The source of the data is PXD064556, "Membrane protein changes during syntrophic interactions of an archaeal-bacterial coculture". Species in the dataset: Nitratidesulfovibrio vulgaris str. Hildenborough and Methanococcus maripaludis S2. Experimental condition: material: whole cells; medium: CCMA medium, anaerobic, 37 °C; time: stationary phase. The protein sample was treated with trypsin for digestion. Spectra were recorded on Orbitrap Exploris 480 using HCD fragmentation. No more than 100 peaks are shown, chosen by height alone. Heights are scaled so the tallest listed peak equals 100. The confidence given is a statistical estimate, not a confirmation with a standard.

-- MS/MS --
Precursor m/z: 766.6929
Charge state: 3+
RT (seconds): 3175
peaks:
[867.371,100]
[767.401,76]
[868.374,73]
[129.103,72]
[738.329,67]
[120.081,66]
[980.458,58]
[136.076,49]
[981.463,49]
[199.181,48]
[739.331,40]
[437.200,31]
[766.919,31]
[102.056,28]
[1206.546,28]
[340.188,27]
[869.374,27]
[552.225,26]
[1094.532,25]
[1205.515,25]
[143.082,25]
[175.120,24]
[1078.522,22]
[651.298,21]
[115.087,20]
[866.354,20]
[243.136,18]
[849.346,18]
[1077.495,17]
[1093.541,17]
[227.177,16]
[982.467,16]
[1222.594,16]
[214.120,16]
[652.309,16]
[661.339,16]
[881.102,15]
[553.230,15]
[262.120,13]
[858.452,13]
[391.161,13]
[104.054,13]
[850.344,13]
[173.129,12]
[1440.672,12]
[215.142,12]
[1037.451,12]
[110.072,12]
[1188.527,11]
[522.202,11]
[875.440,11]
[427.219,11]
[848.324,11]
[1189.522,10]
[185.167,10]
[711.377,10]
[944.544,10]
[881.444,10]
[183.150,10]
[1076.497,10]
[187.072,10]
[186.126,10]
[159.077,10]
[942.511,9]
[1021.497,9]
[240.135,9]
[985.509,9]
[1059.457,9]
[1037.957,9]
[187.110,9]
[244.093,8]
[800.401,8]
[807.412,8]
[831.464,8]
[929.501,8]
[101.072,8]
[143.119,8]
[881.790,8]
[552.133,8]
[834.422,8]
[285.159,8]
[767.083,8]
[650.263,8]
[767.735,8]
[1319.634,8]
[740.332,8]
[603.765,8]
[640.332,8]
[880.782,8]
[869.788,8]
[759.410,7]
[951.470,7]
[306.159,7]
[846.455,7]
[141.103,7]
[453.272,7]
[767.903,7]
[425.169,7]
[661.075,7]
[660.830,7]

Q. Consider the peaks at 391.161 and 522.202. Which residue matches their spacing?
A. Gap of 131.041 observed, consistent with residue mass 131.040 for methionine (M).

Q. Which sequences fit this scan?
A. FNEMQESPLEIIESVDMMR
P(correct): 0.99
Lower-ranked matches: nothing close

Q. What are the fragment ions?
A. y1 (175.120), y2 (306.159), y3 (437.200), y4 (552.225), y5 (651.298), y6 (738.329), y7 (867.371), y8 (980.458), y9 (1093.541), y10 (1222.594), b2 (262.120), b3 (391.161), b4 (522.202), b5 (650.263), b10 (1205.515), b7-H2O (848.324), b9-NH3 (1059.457), internal PLE (340.188), internal ESPL (427.219), internal PLEI (453.272), imm. Q (101.072), imm. E (102.056), imm. M (104.054), imm. F (120.081), y4 13C (553.230), y6 13C (739.331), y6 13C2 (740.332), y7 13C (868.374), y7 13C2 (869.374), y8 13C (981.463), y8 13C2 (982.467)

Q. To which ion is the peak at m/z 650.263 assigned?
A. At m/z 650.263: b5, corresponding to the first 5 residues (FNEMQ), charge 1+.